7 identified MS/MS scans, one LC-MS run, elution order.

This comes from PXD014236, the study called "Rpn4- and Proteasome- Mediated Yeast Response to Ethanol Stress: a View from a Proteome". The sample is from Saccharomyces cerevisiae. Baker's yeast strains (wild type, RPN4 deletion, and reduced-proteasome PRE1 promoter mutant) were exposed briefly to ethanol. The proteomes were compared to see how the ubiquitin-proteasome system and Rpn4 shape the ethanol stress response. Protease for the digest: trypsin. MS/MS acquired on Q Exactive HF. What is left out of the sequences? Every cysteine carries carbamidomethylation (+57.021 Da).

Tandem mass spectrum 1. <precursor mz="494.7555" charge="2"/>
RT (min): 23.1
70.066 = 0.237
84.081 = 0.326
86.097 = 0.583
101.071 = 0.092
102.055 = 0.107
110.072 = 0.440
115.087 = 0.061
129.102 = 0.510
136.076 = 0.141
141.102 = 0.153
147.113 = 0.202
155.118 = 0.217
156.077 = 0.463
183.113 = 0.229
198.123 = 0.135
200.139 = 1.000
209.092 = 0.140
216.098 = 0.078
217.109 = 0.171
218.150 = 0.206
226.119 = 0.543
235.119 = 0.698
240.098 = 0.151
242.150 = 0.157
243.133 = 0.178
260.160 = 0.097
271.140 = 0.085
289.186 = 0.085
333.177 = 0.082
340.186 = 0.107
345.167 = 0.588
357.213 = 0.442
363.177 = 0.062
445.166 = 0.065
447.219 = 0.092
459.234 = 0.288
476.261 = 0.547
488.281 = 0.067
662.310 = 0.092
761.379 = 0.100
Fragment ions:
- 84.08: immonium K-NH3
- 86.10: immonium L/I
- 101.07: immonium Q
- 129.10: y1-H2O
- 147.11: y1
- 200.14: a2
- 218.15: y2
- 333.18: y3
- 445.17: internal-SQND
- 447.22: y4
- 662.31: y6
- 761.38: y7
Suggested sequence: NIVSQNDAK
Match confidence: 95%
Other candidates: nothing close
Molecular formula: C40H69N13O16
Calculated monoisotopic mass: 987.4985 Da
Intensity explained: 33%
Cleavages seen: 6 of 8
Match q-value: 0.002

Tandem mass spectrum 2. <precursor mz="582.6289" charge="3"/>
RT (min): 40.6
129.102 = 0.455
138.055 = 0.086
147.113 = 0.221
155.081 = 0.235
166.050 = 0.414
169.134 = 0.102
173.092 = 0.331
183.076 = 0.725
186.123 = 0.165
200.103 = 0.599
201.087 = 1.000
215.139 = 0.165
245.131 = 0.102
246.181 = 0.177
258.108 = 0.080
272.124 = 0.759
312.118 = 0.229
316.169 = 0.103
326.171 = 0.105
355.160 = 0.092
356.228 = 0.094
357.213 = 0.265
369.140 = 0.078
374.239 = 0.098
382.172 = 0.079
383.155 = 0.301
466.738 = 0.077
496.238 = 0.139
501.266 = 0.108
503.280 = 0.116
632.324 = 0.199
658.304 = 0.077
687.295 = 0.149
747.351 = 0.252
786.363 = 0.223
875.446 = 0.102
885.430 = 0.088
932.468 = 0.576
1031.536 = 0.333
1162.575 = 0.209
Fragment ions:
- 129.10: y1-H2O
- 147.11: y1
- 173.09: internal-AE-CO
- 183.08: b2-NH3
- 186.12: internal-GK
- 200.10: b2
- 201.09: internal-AE
- 245.13: internal-LM
- 246.18: y2
- 258.11: internal-EQ
- 272.12: internal-AEA
- 316.17: internal-ALM
- 356.23: y3-H2O
- 357.21: y3-NH3
- 374.24: y3
- 382.17: b4-H2O
- 383.16: b4-NH3
- 466.74: y8++
- 503.28: y4
- 632.32: y5
- 747.35: y6
- 875.45: y7
- 932.47: y8
- 1031.54: y9
- 1162.58: y10
Suggested sequence: AQAEALMVGKDEEQVK
Match confidence: 99%
Other candidates: nothing close
Molecular formula: C73H124N20O27S
Calculated monoisotopic mass: 1744.8665 Da
Intensity explained: 76%
Cleavages seen: 11 of 15
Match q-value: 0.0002

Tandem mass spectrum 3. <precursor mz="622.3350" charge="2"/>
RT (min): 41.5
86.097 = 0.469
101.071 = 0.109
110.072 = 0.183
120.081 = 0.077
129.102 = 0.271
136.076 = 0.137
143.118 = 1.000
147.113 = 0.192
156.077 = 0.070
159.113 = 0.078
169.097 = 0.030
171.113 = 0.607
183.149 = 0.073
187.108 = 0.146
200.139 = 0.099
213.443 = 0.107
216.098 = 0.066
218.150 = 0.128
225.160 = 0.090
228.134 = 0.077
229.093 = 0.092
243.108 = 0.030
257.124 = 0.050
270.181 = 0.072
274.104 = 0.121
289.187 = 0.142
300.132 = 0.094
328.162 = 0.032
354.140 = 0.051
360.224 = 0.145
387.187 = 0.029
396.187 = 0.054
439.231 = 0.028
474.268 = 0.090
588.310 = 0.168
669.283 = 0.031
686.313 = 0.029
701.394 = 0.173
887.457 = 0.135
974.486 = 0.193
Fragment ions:
- 86.10: immonium L/I
- 129.10: y1-H2O
- 143.12: a2
- 147.11: y1
- 159.11: internal-VS-CO
- 169.10: internal-VS-H2O
- 171.11: b2
- 187.11: internal-VS
- 200.14: y2-H2O
- 218.15: y2
- 228.13: internal-LN
- 229.09: internal-NN
- 257.12: internal-NAA
- 270.18: b3
- 274.10: internal-SGE
- 289.19: y3
- 300.13: internal-NNA
- 328.16: internal-NAAA
- 360.22: y4
- 387.19: internal-SGEL
- 474.27: y5
- 588.31: y6
- 701.39: y7
- 887.46: y9
- 974.49: y10
Suggested sequence: GIVSGELNNAAAK
Match confidence: 99%
Other candidates: nothing close
Molecular formula: C52H90N16O19
Calculated monoisotopic mass: 1242.6568 Da
Intensity explained: 80%
Cleavages seen: 10 of 12
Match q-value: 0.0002

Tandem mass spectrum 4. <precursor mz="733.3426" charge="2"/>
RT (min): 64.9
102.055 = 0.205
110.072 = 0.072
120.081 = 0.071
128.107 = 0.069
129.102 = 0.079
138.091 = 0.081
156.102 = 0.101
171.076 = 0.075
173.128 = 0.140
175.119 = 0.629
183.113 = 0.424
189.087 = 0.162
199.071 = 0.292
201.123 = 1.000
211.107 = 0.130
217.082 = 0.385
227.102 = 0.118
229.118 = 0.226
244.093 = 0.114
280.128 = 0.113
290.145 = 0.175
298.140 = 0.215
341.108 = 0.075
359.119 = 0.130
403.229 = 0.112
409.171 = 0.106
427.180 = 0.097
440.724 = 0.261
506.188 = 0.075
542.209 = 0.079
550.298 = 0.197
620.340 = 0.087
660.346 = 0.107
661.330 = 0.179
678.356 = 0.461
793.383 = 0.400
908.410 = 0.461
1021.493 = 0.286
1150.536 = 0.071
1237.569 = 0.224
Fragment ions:
- 102.06: a1
- 120.08: immonium F
- 175.12: y1
- 189.09: internal-SE-CO
- 199.07: internal-SE-H2O
- 201.12: a2
- 211.11: b2-H2O
- 217.08: internal-SE
- 229.12: b2
- 244.09: internal-DQ
- 290.15: y2
- 298.14: b3-H2O
- 359.12: internal-DDQ
- 403.23: y3
- 427.18: b4-H2O
- 506.19: internal-DDQF
- 550.30: y4
- 660.35: y5-H2O
- 661.33: y5-NH3
- 678.36: y5
- 793.38: y6
- 908.41: y7
- 1021.49: y8
- 1150.54: y9
- 1237.57: y10
Suggested sequence: EVSELDDQFIDR
Match confidence: 99%
Other candidates: nothing close
Molecular formula: C62H96N16O25
Calculated monoisotopic mass: 1464.6733 Da
Intensity explained: 77%
Cleavages seen: 10 of 11
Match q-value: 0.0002

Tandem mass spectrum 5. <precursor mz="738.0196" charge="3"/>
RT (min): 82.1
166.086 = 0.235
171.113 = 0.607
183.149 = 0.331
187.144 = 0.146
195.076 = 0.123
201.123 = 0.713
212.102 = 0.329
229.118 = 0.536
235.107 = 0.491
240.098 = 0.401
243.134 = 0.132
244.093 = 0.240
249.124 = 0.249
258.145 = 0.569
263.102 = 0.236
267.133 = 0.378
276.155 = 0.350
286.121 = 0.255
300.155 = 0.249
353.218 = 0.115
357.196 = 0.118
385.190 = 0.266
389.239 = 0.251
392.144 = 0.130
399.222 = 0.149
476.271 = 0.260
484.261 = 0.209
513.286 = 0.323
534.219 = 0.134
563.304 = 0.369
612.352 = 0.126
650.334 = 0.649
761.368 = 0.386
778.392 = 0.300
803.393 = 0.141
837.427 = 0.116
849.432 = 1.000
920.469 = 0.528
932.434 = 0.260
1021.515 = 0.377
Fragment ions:
- 171.11: b2
- 201.12: internal-SI
- 229.12: internal-LD
- 235.11: internal-DF-CO
- 243.13: internal-IE
- 258.15: y2-H2O
- 263.10: internal-DF
- 276.16: y2
- 300.16: internal-ALD
- 389.24: y3
- 392.14: internal-DFE
- 399.22: b4
- 476.27: y4
- 534.22: internal-FEQE
- 563.30: y5
- 650.33: y6
- 761.37: y7-NH3
- 778.39: y7
- 803.39: b7
- 849.43: y8
- 920.47: y9
- 932.43: b8
- 1021.52: y10
Suggested sequence: VALDFEQEMQTAAQSSSIEK
Match confidence: 99%
Other candidates: nothing close
Molecular formula: C93H150N24O36S
Calculated monoisotopic mass: 2211.0365 Da
Intensity explained: 69%
Cleavages seen: 13 of 19
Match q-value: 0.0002

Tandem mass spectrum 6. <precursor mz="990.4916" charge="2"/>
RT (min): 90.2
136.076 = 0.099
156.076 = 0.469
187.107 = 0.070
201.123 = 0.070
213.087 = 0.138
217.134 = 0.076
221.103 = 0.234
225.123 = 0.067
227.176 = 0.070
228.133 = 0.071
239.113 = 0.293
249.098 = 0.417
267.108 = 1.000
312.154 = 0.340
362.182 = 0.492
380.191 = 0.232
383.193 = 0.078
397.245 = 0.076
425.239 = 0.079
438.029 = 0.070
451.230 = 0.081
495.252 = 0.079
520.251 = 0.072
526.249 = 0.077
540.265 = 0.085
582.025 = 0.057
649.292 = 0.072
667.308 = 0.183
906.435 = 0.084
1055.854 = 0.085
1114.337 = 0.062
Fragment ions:
- 156.08: y1
- 227.18: internal-II
- 228.13: internal-LN
- 239.11: a2
- 249.10: b2-H2O
- 267.11: b2
- 362.18: b3-H2O
- 380.19: b3
- 451.23: b4
- 520.25: b5-H2O
- 649.29: b6-H2O
- 667.31: b6
- 906.44: b9-H2O
Suggested sequence: HEIASEVASFLNGNIIEH
Match confidence: 90%
Other candidates: nothing close
Molecular formula: C87H134N24O29
Calculated monoisotopic mass: 1978.9749 Da
Intensity explained: 66%
Cleavages seen: 5 of 17
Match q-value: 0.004

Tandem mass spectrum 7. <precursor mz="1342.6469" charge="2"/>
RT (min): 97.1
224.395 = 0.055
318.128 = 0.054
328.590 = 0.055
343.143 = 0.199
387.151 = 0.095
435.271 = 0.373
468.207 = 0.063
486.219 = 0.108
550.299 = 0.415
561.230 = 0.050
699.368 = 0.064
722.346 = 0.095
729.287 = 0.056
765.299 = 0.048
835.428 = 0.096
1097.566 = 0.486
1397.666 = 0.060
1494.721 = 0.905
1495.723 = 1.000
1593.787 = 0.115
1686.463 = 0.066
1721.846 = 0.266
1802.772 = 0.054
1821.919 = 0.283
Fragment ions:
- 318.13: b3
- 387.15: b4-H2O
- 435.27: y3
- 486.22: b5-H2O
- 550.30: y4
- 561.23: internal-PGQDY
- 722.35: y6
- 765.30: b7
- 835.43: y7
- 1097.57: y9
- 1397.67: y12
- 1494.72: y13
- 1495.72: y13 isotope
- 1593.79: y14
- 1721.85: y16
Suggested sequence: STESVCTVVGAVPGQDYVLGDDFIR
Match confidence: 90%
Other candidates: nothing close
Molecular formula: C116H182N30O41S
Calculated monoisotopic mass: 2683.2799 Da
Intensity explained: 82%
Cleavages seen: 11 of 24
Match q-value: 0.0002